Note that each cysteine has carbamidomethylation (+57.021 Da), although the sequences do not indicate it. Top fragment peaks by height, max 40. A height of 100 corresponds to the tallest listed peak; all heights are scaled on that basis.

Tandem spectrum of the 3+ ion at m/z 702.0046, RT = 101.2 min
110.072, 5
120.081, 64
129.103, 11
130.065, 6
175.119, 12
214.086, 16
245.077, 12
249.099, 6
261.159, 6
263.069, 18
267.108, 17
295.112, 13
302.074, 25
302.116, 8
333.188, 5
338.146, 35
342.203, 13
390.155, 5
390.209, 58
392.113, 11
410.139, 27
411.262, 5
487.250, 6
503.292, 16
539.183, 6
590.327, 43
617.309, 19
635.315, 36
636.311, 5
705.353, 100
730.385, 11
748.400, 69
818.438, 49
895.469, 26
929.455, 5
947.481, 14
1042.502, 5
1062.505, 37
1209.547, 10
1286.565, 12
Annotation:
110.072,imm. H
120.081,imm. F
175.119,y1
245.077,int DE
249.099,b2-H2O
261.159,int IF
263.069,int M(+15.99)D
267.108,b2
295.112,int FM(+15.99)
333.188,y3
338.146,b3
390.209,y4
392.113,int M(+15.99)DE
410.139,int FM(+15.99)D
411.262,int PSII
503.292,y5
539.183,int FM(+15.99)DE
590.327,y6
617.309,b6-H2O
635.315,b6
705.353,y7
730.385,b7-H2O
748.400,b7
818.438,y8
895.469,b8
947.481,y9
1042.502,b9
1062.505,y10
1209.547,y11
1286.565,b11
Ranked matches:
- EHAPSIIFM(+15.99)DEIDSIGSAR (99%)
Modified residues: oxidation on M9
Calculated monoisotopic mass: 2102.9943 Da
Share of listed intensity explained: 88%
Bonds covered: 14 of 18
Order taken from the database: E1-H2, P4-I6, S17-A18

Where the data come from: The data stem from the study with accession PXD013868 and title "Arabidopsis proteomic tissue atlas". The sample was sourced from Arabidopsis thaliana. Experimental condition: strain: Columbia-0; genotype: wild type. Protease used: trypsin. Precursors were fragmented using HCD; instrument: Q Exactive HF.